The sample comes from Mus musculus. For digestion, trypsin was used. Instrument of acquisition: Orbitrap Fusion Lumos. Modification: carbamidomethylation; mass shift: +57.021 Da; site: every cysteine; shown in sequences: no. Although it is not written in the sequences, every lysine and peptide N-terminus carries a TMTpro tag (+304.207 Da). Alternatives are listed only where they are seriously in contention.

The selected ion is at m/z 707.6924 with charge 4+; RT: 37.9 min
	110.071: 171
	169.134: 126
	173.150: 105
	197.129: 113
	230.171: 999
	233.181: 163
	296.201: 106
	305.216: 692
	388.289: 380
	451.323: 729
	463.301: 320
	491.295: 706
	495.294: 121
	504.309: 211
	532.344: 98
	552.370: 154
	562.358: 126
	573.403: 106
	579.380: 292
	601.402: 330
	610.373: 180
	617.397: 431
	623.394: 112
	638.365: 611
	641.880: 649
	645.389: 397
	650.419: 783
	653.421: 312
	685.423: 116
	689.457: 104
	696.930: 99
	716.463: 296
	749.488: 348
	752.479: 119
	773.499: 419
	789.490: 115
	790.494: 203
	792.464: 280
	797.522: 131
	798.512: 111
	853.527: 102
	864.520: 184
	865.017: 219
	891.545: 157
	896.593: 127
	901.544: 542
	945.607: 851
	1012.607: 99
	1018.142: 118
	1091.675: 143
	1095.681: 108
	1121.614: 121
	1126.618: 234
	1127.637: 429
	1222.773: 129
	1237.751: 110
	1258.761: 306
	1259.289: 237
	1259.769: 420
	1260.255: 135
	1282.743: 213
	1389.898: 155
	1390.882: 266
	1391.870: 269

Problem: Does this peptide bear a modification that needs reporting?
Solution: No, none to report.

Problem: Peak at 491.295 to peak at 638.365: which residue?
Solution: For a gap of 147.070, the match is phenylalanine (F), with residue mass 147.068.

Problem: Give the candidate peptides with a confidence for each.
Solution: WFPKDPAKPVVAQK - secure

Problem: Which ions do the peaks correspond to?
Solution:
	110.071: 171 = ?
	169.134: 126 = ?
	173.150: 105 = ?
	197.129: 113 = ?
	230.171: 999 = ?
	233.181: 163 = ?
	296.201: 106 = ?
	305.216: 692 = intact tag
	388.289: 380 = ?
	451.323: 729 = y1
	463.301: 320 = a1
	491.295: 706 = b1
	495.294: 121 = int PVVAQ
	504.309: 211 = ?
	532.344: 98 = ?
	552.370: 154 = ?
	562.358: 126 = y2-17
	573.403: 106 = ?
	579.380: 292 = y2
	601.402: 330 = int PAK
	610.373: 180 = a2
	617.397: 431 = ?
	623.394: 112 = ?
	638.365: 611 = b2
	641.880: 649 = b5^2
	645.389: 397 = int PKD
	650.419: 783 = y3
	653.421: 312 = ?
	685.423: 116 = ?
	689.457: 104 = y7^2
	696.930: 99 = ?
	716.463: 296 = y8-17^2
	749.488: 348 = y4
	752.479: 119 = ?
	773.499: 419 = y9^2
	789.490: 115 = ?
	790.494: 203 = ?
	792.464: 280 = int FPKD
	797.522: 131 = int PAKPV
	798.512: 111 = ?
	853.527: 102 = ?
	864.520: 184 = ?
	865.017: 219 = ?
	891.545: 157 = ?
	896.593: 127 = int PAKPVV
	901.544: 542 = ?
	945.607: 851 = y6
	1012.607: 99 = ?
	1018.142: 118 = ?
	1091.675: 143 = ?
	1095.681: 108 = y12^2
	1121.614: 121 = ?
	1126.618: 234 = ?
	1127.637: 429 = ?
	1222.773: 129 = ?
	1237.751: 110 = ?
	1258.761: 306 = ?
	1259.289: 237 = ?
	1259.769: 420 = ?
	1260.255: 135 = ?
	1282.743: 213 = b5
	1389.898: 155 = ?
	1390.882: 266 = ?
	1391.870: 269 = ?

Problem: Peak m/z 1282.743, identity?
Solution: The peak at m/z 1282.743 belongs to b5, i.e. the first 5 residues (WFPKD), charge 1+.